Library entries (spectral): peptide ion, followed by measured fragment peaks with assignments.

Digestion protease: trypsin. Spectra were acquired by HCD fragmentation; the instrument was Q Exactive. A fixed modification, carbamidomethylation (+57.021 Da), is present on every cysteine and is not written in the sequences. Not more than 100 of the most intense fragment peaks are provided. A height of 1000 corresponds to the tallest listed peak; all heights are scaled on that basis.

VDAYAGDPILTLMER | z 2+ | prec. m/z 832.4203
  183.08/20
  183.11/31
  183.15/91 [PI-CO internal]
  185.13/31
  185.17/31
  187.07/60 [DA internal]
  187.09/18
  187.11/53 [a(2)]
  187.14/27 [LT-CO internal]
  195.11/25
  197.13/121 [LT-H2O internal]
  199.07/23
  199.11/21
  199.18/26 [IL-CO internal]
  200.10/18
  200.14/28
  201.09/23
  201.12/43
  202.05/33
  203.12/29
  207.11/160 [AY-CO internal]
  209.09/37
  211.14/60 [PI internal]
  212.10/25
  212.64/21
  213.05/23
  213.09/35 [DP internal]
  214.12/24
  215.10/322 [b(2)]
  215.14/132 [LT internal]
  217.08/25
  217.12/40
  225.12/39
  226.12/45
  227.10/26
  227.18/21 [IL internal]
  229.12/36
  230.08/26
  233.16/27
  235.11/134 [AY internal]
  239.12/27
  240.14/31
  243.13/44
  244.09/30 [AGD internal]
  245.13/29 [LM internal]
  249.16/30
  251.15/25
  254.15/62
  258.11/26
  258.15/22 [a(3)]
  260.20/35
  261.13/25
  261.16/45
  263.14/23
  268.17/28
  271.11/23
  277.12/24
  277.16/22
  286.14/323 [b(3)]
  300.16/26
  315.13/30
  315.17/29
  317.22/28
  323.14/41
  341.15/43 [AGDP internal]
  350.14/132 [DAY internal]
  353.18/26
  358.17/36
  363.17/47 [AYAG internal]
  403.20/35
  407.16/41 [YAGD internal]
  411.20/29
  421.17/34 [DAYA internal]
  429.20/26
  435.20/44 [y(3)]
  492.24/38
  504.24/31
  513.31/31
  556.24/35
  576.37/35
  585.26/36
  627.03/31
  649.33/96 [y(5)]
  652.29/36
  753.33/42
  762.42/121 [y(6)]
  798.46/35
  806.22/40
  823.51/44
  825.83/45
  826.16/110
  826.82/59
  826.99/40
  827.24/112
  955.53/42 [y(8)-NH3]
  972.56/1000 [y(8)]
  1144.61/213 [y(10)]
  1214.66/39
  1215.65/244 [y(11)]
  1324.80/39
How sure: confident